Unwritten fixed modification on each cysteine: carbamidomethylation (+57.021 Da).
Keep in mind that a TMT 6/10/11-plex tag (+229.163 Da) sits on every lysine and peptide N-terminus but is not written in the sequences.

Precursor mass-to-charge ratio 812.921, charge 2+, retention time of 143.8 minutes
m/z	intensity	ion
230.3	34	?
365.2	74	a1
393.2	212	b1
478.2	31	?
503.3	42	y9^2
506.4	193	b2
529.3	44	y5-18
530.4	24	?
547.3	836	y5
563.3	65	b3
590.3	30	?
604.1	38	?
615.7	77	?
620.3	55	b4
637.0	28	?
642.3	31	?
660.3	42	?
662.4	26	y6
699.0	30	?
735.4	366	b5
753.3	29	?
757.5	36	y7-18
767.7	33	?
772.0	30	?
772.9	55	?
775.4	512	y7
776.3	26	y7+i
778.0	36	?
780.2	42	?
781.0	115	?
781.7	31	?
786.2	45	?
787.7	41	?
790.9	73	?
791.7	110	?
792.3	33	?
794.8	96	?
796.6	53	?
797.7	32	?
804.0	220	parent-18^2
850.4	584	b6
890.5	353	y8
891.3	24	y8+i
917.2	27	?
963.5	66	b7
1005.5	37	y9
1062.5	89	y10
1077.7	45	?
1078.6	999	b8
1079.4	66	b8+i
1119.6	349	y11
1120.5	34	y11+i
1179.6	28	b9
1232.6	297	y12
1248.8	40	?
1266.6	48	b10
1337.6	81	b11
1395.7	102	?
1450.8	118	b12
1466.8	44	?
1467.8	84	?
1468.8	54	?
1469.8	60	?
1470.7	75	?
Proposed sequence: YLGGDDLDTSAIR, 0.99
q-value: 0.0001 | Order not shown by the fragments: none

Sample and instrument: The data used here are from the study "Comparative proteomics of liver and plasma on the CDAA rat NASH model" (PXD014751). The sample is from Rattus norvegicus. Recorded for this sample: strain: Han Wistar (RjHan:WI); time: 12 weeks on diet; diet: CDAA and CSAA animals mixed in one TMT plex. Enzyme used for proteolysis: trypsin. Mass spectrometer: Orbitrap Fusion Lumos. Fragmentation method: CID. Low-resolution MS/MS; allow 0.5 m/z on fragment masses.